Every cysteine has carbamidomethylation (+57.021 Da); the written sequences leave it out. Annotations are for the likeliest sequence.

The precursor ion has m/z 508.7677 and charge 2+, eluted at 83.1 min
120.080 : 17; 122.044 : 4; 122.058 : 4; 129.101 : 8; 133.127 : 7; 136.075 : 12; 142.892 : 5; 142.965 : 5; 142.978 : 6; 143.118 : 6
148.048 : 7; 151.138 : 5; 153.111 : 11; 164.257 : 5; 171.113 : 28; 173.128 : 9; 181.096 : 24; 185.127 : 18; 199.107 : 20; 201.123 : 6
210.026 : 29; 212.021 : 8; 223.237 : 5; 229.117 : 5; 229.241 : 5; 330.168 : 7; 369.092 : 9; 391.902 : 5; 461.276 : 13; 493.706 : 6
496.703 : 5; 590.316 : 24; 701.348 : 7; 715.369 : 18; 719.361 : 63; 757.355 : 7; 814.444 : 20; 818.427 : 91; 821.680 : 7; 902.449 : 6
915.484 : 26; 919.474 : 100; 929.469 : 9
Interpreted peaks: y1 = 185.127, y3 = 461.276, y4 = 590.316, y5 = 719.361, y6 = 818.427, y7 = 919.474, b2 = 199.107, y5-H2O = 701.348, y7-NH3 = 902.449, b2-H2O = 181.096, a2 = 171.113, internal TV-CO = 173.128, internal TV = 201.123, internal VE = 229.117, internal TVE = 330.168, immonium Y = 136.075
Call: PTVEELYR[+10.0083]
Posterior probability: 99%
Modifications: a heavy SILAC label on R8
Chemical formula: C39[13C]6H71N7[15N]4O15
Monoisotopic mass: 1015.5214 Da
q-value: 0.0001
Source protein: Apoptosis inhibitor 5 (API5, Q9BZZ5)
Residues: 2-9
Taxon: Homo sapiens
Measured neutral mass: 1015.521 Da

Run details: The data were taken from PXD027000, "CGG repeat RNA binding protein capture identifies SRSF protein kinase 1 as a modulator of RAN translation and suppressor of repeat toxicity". organism=Homo sapiens. Conditions of this sample: strain: HEK293T; material: cells; extract: FLAG pull-down of PP7-tagged RNA. Proteins were digested with trypsin. Peptides were fragmented with HCD and the spectra were recorded on Orbitrap Fusion.